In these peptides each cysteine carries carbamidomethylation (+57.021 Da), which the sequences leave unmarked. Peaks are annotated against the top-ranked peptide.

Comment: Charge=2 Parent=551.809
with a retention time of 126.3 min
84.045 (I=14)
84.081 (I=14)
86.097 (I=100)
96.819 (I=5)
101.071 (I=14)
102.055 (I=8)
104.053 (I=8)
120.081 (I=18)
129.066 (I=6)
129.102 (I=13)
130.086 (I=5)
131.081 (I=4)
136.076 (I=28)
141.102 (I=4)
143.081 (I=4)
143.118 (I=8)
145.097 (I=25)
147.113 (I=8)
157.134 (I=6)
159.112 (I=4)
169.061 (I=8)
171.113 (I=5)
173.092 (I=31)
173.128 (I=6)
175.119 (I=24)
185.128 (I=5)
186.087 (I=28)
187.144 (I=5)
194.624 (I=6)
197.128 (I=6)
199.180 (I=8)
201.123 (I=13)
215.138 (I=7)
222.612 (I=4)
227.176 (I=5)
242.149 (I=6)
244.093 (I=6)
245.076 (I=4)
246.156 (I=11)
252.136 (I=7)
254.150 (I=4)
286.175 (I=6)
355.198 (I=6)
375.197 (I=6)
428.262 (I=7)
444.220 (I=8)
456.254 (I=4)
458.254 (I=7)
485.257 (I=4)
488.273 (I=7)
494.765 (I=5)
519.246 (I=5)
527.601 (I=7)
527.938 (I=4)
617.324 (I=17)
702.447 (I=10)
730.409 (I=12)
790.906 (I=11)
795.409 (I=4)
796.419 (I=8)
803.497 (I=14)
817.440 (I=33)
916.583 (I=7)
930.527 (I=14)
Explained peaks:
| m/z | ion |
|---|---|
| 175.119 | y1 +R |
| 375.197 | y3 +AE |
| 617.324 | y5 +EI |
| 730.409 | y6 +L |
| 817.440 | y7 +S |
| 930.527 | y8 +L |
| 173.092 | b2 +TA |
| 286.175 | b3 +L |
| 355.198 | b4-18 |
| 145.097 | a2 |
| 157.134 | int AL-28 |
| 173.128 | int LS-28 |
| 185.128 | int AL |
| 201.123 | int LS |
| 84.045 | imm(E-18) |
| 86.097 | imm(L/I) |
| 102.055 | imm(E) |
Putative peptide: TALSLEIAER (confidence 99%)
Theoretical neutral mass: 1101.6030 Da
Explained intensity: 47%
Bond coverage: 6 of 9
Order not fixed by the main ion series: T1-A2, E6-I7, A8-E9

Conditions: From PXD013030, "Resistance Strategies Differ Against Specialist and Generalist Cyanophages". Conditions of this sample: organism: Synechococcus; treatment: cyanophage infection. Cleavage enzyme: trypsin. Instrument: Q Exactive; fragmentation: HCD.